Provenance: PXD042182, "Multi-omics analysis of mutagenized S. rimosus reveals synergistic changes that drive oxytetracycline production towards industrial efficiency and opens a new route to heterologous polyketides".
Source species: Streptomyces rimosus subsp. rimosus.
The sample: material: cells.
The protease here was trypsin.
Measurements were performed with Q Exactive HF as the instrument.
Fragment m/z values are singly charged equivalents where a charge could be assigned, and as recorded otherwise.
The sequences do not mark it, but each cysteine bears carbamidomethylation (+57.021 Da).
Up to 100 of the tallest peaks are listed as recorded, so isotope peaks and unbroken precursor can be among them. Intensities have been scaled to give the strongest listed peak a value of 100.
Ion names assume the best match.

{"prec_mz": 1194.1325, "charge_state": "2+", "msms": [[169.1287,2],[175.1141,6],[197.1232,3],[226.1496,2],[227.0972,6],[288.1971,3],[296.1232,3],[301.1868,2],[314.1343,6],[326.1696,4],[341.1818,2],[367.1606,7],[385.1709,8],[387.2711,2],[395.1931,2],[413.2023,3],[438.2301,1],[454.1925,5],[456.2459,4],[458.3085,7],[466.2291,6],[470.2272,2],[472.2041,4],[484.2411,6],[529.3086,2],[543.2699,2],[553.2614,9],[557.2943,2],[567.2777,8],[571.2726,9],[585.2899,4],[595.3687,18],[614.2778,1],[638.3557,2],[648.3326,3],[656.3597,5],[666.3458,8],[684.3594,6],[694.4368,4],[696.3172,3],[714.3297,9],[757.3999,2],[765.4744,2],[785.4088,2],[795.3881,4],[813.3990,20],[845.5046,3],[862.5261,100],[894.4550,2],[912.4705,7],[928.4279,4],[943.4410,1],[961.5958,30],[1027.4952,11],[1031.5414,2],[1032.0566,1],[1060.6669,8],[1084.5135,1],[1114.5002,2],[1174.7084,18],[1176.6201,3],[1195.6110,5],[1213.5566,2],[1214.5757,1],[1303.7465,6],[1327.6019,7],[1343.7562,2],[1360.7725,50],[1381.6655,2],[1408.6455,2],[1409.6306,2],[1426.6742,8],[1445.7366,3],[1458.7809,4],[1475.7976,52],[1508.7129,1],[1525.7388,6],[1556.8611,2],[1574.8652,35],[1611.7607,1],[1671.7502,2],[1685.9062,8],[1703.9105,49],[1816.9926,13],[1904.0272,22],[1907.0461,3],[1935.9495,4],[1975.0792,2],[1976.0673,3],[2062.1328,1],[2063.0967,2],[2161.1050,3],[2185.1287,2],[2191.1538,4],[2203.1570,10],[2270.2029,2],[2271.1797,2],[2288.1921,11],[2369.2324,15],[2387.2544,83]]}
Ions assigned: 387.2711 y(3), 458.3085 y(4), 595.3687 y(5), 694.4368 y(6), 765.4744 y(7), 862.5261 y(8), 961.5958 y(9), 1060.6669 y(10), 1174.7084 y(11), 1303.7465 y(12), 1360.7725 y(13), 1475.7976 y(14), 1574.8652 y(15), 1703.9105 y(16), 1816.9926 y(17), 1904.0272 y(18), 1975.0792 y(19), 2191.1538 y(21), 2288.1921 y(22), 326.1696 b(3), 413.2023 b(4), 484.2411 b(5), 571.2726 b(6), 684.3594 b(7), 813.3990 b(8), 912.4705 b(9), 1027.4952 b(10), 1084.5135 b(11), 1213.5566 b(12), 1327.6019 b(13), 1426.6742 b(14), 1525.7388 b(15), 845.5046 y(8)-NH3, 1343.7562 y(13)-NH3, 1458.7809 y(14)-NH3, 1556.8611 y(15)-H2O, 1685.9062 y(16)-H2O, 395.1931 b(4)-H2O, 466.2291 b(5)-H2O, 553.2614 b(6)-H2O, 666.3458 b(7)-H2O, 795.3881 b(8)-H2O, 894.4550 b(9)-H2O, 1508.7129 b(15)-NH3, 456.2459 a(5), 656.3597 a(7), 785.4088 a(8), 2387.2544 prec, 296.1232 int(PES-H2O), 314.1343 int(PES), 385.1709 int(PESA), 472.2041 int(PESAS), 585.2899 int(PESASI), 1976.0673 y(19) iso1
Best candidate: VPESASIEVDGENVVPAVHAVLR
Estimated probability: 99%
Runners-up: none close
Modifications: none; Formula: C104H171N29O35; Calculated mass: 2386.2492 Da; Error: +0.5 ppm; Bond coverage: 20 of 22; Taxon: Streptomyces rimosus